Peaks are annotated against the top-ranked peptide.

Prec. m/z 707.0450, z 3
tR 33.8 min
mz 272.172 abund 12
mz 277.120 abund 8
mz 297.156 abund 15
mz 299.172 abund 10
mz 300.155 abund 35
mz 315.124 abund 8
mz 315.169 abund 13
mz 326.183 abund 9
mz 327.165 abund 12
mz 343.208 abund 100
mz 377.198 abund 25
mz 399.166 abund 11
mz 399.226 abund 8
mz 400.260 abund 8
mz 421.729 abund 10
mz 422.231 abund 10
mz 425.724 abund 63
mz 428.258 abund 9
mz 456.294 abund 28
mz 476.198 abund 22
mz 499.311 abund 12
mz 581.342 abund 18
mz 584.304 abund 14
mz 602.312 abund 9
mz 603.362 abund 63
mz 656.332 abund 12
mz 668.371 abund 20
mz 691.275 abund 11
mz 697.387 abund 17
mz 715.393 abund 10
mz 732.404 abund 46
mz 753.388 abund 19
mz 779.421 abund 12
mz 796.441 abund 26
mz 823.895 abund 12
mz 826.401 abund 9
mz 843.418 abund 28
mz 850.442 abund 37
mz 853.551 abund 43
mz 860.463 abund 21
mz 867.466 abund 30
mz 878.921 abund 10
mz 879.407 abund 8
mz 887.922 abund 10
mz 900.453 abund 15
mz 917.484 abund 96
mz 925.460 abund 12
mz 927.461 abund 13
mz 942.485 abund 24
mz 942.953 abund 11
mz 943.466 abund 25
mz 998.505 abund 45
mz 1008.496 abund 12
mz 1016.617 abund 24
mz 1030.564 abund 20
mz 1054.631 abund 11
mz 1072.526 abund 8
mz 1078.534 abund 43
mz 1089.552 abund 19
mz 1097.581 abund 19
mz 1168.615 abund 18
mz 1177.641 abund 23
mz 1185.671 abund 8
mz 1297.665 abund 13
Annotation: 343.208 (y3 +PAR), 456.294 (y4 +I), 603.362 (y5 +F), 732.404 (y6 +E), 860.463 (y7 +Q), 917.484 (y8 +G), 1030.564 (y9 +I), 1177.641 (y10 +F), 315.169 (b3 +VTN), 428.258 (b4 +I), 843.418 (b8), 942.485 (b9 +V), 1089.552 (b10 +F), 326.183 (y3-NH3), 421.729 (y7-H2O++), 900.453 (y8-NH3), 297.156 (b3-H2O), 826.401 (b8-NH3), 925.460 (b9-NH3), 1072.526 (b10-NH3), 277.120 (internal-EF), 299.172 (internal-IGQ), 422.231 (y7-H2O++ isotope)
Assignment: VTNITEQGVFIGQEFIPAR
Confidence in the match: confident
Not ruled out: n/a
Modified residues: none
Formula: C96H151N25O29
Mass error: +1.0 ppm
Intensity explained: 43%
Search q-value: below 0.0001
Protein: NADH:ubiquinone reductase (non-electrogenic) (MXAN_1442, Q1DCC4)
Residues: 240-258
Taxon: Myxococcus xanthus
Stretches of unproven order: V1-N3, T5-G8, P17-R19

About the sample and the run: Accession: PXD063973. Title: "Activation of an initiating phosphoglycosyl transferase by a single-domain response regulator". Sample from Myxococcus xanthus DK 1622. Digestion: trypsin. Run on Orbitrap Exploris 480, fragmented with HCD.